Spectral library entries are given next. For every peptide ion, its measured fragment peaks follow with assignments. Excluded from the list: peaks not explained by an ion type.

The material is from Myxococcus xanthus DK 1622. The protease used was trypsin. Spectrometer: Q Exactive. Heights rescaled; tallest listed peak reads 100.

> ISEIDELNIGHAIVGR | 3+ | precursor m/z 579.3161
171.113 : 11 <IG internal>
173.129 : 37 <a2>
175.119 : 19 <y1>
183.113 : 28 <b2-H2O>
189.087 : 16 <SE-CO internal>
199.071 : 11 <SE-H2O internal>
201.123 : 31 <b2>
217.082 : 45 <SE internal>
228.135 : 11 <LN internal>
229.120 : 9 <ID internal>
232.141 : 28 <y2>
245.077 : 38 <DE internal>
312.155 : 31 <b3-H2O>
326.700 : 8 <y6++>
330.163 : 17 <b3>
331.208 : 21 <y3>
340.149 : 11 <EID-H2O internal>
355.208 : 9 <y7++>
358.161 : 25 <EID internal>
411.754 : 8 <y8++>
444.294 : 15 <y4>
445.194 : 7 <SEID internal>
468.773 : 17 <y9++>
472.203 : 10 <DELN internal>
515.331 : 24 <y5>
525.315 : 20 <y10++>
589.838 : 14 <y11++>
647.348 : 26 <y12++>
652.390 : 22 <y6>
703.889 : 18 <y13++>
709.410 : 100 <y7>
811.928 : 12 <y15++>
822.493 : 32 <y8>
936.538 : 45 <y9>
1049.624 : 19 <y10>
1178.670 : 7 <y11>
1293.696 : 17 <y12>
Estimated confidence: 0.99

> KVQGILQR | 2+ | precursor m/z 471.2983
72.082 : 31 <immonium V>
84.045 : 3 <immonium Q-NH3>
84.081 : 100 <immonium K-NH3>
86.097 : 17 <immonium L/I>
101.072 : 5 <immonium Q>
101.108 : 15 <a1>
112.087 : 3 <immonium R-NH3>
143.118 : 9 <GI-CO internal>
158.092 : 3 <y1-NH3>
171.113 : 4 <GI internal>
175.119 : 22 <y1>
200.176 : 4 <a2>
210.160 : 6 <b2-H2O>
211.144 : 6 <b2-NH3>
228.134 : 3 <VQ internal>
228.170 : 8 <b2>
242.150 : 2 <LQ internal>
286.151 : 4 <y2-NH3>
299.171 : 3 <QGI internal>
303.178 : 5 <y2>
311.208 : 3 <b6-H2O++>
338.218 : 4 <b3-H2O>
356.229 : 3 <b3>
357.715 : 2 <y6++>
399.234 : 3 <y3-NH3>
412.253 : 2 <QGIL internal>
416.261 : 7 <y3>
462.785 : 6 <precursor-NH3++>
529.349 : 3 <y4>
586.367 : 27 <y5>
697.400 : 12 <y6-NH3>
714.425 : 56 <y6>
813.492 : 28 <y7>
Estimated confidence: 0.99